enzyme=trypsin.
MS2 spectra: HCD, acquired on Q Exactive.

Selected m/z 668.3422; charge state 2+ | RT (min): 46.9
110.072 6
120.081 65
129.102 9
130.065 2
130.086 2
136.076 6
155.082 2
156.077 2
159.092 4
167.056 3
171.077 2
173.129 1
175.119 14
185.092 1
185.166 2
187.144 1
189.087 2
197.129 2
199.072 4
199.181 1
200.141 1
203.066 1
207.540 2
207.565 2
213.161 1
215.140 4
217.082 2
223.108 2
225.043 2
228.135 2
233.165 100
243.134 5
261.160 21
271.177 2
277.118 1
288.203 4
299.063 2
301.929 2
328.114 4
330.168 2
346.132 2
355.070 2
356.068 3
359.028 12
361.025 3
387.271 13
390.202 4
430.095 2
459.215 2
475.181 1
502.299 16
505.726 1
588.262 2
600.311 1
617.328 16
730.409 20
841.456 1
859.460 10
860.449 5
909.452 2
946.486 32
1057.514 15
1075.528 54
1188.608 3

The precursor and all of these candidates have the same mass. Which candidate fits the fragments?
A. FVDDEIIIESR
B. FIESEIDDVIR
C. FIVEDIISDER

B = FIESEIDDVIR. Per candidate, the matched b and y ions number 2 for A, 12 for B and 4 for C.

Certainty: very high
Fragment assignments:
120.081,Imm-F
175.119,y1+
185.166,internal VI-CO
189.087,internal ES-CO
199.072,internal ES-H2O
213.161,internal VI
215.140,internal IE-CO
217.082,internal ES
233.165,a2+
243.134,internal IE
261.160,b2+
271.177,y2-NH3+
288.203,y2+
330.168,internal IES
387.271,y3+
390.202,b3+
502.299,y4+
588.262,b5-H2O+
617.328,y5+
730.409,y6+
859.460,y7+
946.486,y8+
1057.514,y9-H2O+
1075.528,y9+
1188.608,y10+